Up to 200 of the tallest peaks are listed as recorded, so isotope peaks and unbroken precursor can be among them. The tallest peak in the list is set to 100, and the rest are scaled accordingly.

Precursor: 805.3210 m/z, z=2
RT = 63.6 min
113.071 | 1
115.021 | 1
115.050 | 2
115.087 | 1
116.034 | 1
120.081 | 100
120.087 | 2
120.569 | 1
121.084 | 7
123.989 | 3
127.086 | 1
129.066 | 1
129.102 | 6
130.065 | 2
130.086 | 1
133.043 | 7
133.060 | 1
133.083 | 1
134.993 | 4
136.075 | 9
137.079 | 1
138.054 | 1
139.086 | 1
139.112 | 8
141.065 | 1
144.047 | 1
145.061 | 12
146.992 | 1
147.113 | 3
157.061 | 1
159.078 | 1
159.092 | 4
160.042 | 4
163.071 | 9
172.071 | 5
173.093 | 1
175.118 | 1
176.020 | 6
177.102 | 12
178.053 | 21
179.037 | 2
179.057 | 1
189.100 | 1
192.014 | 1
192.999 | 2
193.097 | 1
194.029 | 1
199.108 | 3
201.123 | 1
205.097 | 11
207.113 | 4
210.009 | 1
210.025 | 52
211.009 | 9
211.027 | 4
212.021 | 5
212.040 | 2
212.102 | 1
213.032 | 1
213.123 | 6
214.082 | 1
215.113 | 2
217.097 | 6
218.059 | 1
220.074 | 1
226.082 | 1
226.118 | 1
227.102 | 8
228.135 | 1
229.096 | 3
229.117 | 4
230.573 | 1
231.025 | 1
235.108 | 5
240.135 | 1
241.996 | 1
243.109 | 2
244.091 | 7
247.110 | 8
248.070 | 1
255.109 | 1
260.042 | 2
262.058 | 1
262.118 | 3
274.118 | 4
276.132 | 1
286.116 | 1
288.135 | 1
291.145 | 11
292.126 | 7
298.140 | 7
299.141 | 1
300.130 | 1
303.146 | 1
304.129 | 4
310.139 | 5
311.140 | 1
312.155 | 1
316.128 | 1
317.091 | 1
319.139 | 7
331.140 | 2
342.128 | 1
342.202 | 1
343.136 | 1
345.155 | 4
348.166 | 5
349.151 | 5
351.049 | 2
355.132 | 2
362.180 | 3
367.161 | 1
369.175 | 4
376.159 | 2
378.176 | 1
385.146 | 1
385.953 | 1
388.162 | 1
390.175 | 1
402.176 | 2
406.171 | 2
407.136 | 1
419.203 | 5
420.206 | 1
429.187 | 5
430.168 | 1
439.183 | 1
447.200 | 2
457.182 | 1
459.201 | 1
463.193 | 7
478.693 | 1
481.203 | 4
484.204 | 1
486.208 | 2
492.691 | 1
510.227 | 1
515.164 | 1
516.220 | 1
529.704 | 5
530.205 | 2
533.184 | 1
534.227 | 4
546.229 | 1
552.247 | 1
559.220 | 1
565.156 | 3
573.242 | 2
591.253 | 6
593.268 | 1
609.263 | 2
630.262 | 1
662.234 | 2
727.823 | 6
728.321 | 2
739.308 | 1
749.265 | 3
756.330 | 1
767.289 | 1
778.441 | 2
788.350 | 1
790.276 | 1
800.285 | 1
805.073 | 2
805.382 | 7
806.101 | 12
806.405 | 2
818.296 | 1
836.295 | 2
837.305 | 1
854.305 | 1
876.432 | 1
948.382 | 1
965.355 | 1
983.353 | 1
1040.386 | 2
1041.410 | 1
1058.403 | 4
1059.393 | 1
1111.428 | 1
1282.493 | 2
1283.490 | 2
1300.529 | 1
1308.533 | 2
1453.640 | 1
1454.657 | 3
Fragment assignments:
- y2+ +GS, 163.071
- y3+ +F, 310.139
- y4+ +G, 367.161
- y6+ +GG, 481.203
- y7+ +A, 552.247
- y8+ +G, 609.263
- y9+ +F, 756.330
- b2+ +FS, 235.108
- b9+, 767.289
- b10+ +S, 854.305
- b12+ +FG, 1058.403
- y2-H2O+, 145.061
- y3-H2O+, 292.126
- y4-H2O+, 349.151
- y5-H2O+, 406.171
- y6-H2O+, 463.193
- y7-H2O+, 534.227
- y8-H2O+, 591.253
- b2-H2O+, 217.097
- b3-H2O+, 304.129
- b9-H2O+, 749.265
- b10-H2O+, 836.295
- b11-H2O+, 983.353
- b12-H2O+, 1040.386
- b13-H2O+, 1111.428
- b16-H2O+, 1282.493
- a2+, 207.113
- int GGG, 172.071
- int GAGG, 243.109
- int GGF, 262.118
- int FGA, 276.132
- int GGGF, 319.139
- imm(F), 120.081
- imm(C(cam)), 133.043
- imm(F) isotope, 121.084
- y3+ isotope, 311.140
- b10-H2O+ isotope, 837.305
- b16-H2O+ isotope, 1283.490
Candidates, best first:
* FSSC[Carbamidomethyl]GGGGGSFGAGGGFGS (strong)
Mods: carbamidomethylation on C4
Molecular formula: C67H92N20O25S
Theoretical neutral mass: 1608.6263 Da
Precursor error: +0.7 ppm
Intensity explained: 36%
Bond coverage: 9 of 18
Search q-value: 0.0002
Source protein: Keratin, type II cytoskeletal 1 (KRT1, P04264)
Taxon: Homo sapiens
Order not fixed by the main ion series: F1-S2, S3-G9, G18-S19

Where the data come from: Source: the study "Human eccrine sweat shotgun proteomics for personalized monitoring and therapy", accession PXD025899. Species: Homo sapiens. Conditions of this sample: run type: pooled QC. Proteins were digested with trypsin. MS instrument: Q Exactive Plus | fragmentation: HCD.